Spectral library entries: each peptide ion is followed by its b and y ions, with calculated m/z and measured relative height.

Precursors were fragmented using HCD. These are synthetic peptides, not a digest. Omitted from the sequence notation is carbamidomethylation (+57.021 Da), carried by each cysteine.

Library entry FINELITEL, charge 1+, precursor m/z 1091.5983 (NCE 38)
132.102 2 y1
261.160 82 b2
362.192 4 y3
375.203 100 b3
504.245 77 b4
617.329 9 b5

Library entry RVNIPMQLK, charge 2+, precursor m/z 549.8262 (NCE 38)
147.113 100 y1
260.197 68 y2
290.682 11 b5^2
370.220 7 b3
483.304 40 b4
519.296 2 y4
580.357 2 b5
616.349 4 y5
711.397 35 b6
729.433 2 y6

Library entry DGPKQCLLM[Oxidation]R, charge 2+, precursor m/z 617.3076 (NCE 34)
173.056 2 b2
175.119 29 y1
270.108 6 b3
322.154 8 y2
343.650 1 b6^2
354.680 1 y5^2
398.203 6 b4
400.192 1 b7^2
435.238 9 y3
456.734 1 b8^2
482.757 13 y7^2
526.262 13 b5
531.283 38 y8^2
548.323 8 y4
559.794 100 y9^2
686.293 4 b6
708.353 28 y5
799.377 5 b7
836.412 30 y6
912.461 3 b8
964.507 6 y7
1059.496 1 b9

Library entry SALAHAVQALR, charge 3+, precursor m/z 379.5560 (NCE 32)
159.076 21 b2
175.119 20 y1
240.632 2 b5^2
272.160 1 b3
288.203 5 y2
343.198 1 b4
359.240 15 y3
397.735 72 y7^2
425.233 1 b9^2
433.254 17 y8^2
480.257 3 b5
487.299 27 y4
489.796 6 y9^2
525.314 4 y10^2
551.294 4 b6
586.367 53 y5
650.362 1 b7
657.404 100 y6
794.463 17 y7
865.500 8 y8

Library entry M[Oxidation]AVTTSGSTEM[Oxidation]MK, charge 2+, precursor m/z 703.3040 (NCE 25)
147.113 5 y1
219.080 47 b2
318.148 80 b3
419.196 18 b4
554.231 3 y4
655.279 4 y5
742.311 3 y6
751.329 4 b8
799.332 27 y7
886.365 34 y8
987.412 37 y9
1088.460 100 y10
1187.528 22 y11

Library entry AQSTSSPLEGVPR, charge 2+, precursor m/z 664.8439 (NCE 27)
175.119 2 y1
200.103 61 b2
272.172 35 y2
287.135 15 b3
371.240 2 y3
384.224 4 y7^2
388.183 3 b4
427.740 1 y8^2
428.262 16 y4
471.256 1 y9^2
475.215 2 b5
521.780 1 y10^2
557.304 7 y5
562.247 3 b6
565.296 4 y11^2
629.325 5 y12^2
670.388 2 y6
767.441 69 y7
772.384 1 b8
854.473 36 y8
901.426 1 b9
941.505 45 y9
958.448 1 b10
1042.553 32 y10
1057.516 4 b11
1129.585 100 y11

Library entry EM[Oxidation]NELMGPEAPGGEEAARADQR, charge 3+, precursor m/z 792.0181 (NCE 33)
175.119 6 y1
277.085 7 b2
303.178 75 y2
391.128 6 b3
520.171 7 b4
628.803 26 y12^2
633.255 3 b5
664.321 23 y13^2
777.369 36 y15^2
805.880 100 y16^2
871.400 66 y17^2
916.460 3 y8
927.942 27 y18^2
992.463 7 y19^2
1045.502 4 y9
1049.484 13 y20^2
1256.598 6 y12

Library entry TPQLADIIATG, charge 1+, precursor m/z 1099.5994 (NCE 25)
177.087 1 y2
199.108 1 b2
248.124 1 y3
327.166 4 b3
361.208 1 y4
440.250 16 b4
474.292 1 y5
511.287 25 b5
589.319 1 y6
626.314 60 b6
660.356 1 y7
739.398 100 b7
773.440 2 y8
852.483 77 b8
901.499 2 y9
923.520 43 b9
998.552 1 y10
1024.567 20 b10

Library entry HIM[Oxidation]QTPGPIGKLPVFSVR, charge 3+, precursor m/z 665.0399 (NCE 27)
175.119 23 y1
251.150 20 b2
352.708 9 y6^2
361.219 5 y3
391.187 5 b7^2
501.808 7 y9^2
526.244 7 b4
606.877 8 y11^2
627.292 18 b5
645.355 64 b12^2
683.914 16 y13^2
704.409 100 y6
781.366 26 b7
798.467 8 y15^2
817.493 19 y7
871.985 35 y16^2
991.503 18 b9
1002.609 14 y9
1048.524 5 b10
1176.619 5 b11